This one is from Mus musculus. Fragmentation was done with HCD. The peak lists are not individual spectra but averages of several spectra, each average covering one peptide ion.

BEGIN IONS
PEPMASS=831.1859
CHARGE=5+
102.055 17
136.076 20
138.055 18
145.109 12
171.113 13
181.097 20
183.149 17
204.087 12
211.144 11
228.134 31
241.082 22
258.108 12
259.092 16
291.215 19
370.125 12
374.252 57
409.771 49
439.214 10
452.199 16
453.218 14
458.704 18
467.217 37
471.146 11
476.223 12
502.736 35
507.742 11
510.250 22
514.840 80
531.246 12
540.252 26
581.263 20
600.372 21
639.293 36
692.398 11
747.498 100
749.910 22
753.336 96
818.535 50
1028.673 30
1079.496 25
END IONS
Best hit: [iTRAQ4plex]-YMAENPTAGVVQEEEEDNLEYDS[Phospho]DGNPIAPSK[iTRAQ4plex]K[iTRAQ4plex] (90%)
Mods: an iTRAQ 4-plex tag on the N-terminus, phosphorylation on S23, an iTRAQ 4-plex tag on K32 and an iTRAQ 4-plex tag on K33; Formula: C166[13C]9H272N42[15N]3O67PS; Bonds covered: 10 of 32; Species: Mus musculus
Fragment assignments:
102.055,immonium E
136.076,immonium Y
145.109,tag ion
183.149,internal-PI-CO
211.144,internal-PI
228.134,internal-VQ
241.082,internal-EE-H2O
258.108,internal-QE
259.092,internal-EE
291.215,y1
374.252,y4++
409.771,y5++
439.214,b2
510.250,b3
514.840,y7++
600.372,y9++
639.293,b4
692.398,y11-H3PO4++
747.498,y4
749.910,y12-H3PO4++
753.336,b5
818.535,y5
1028.673,y7
1079.496,b9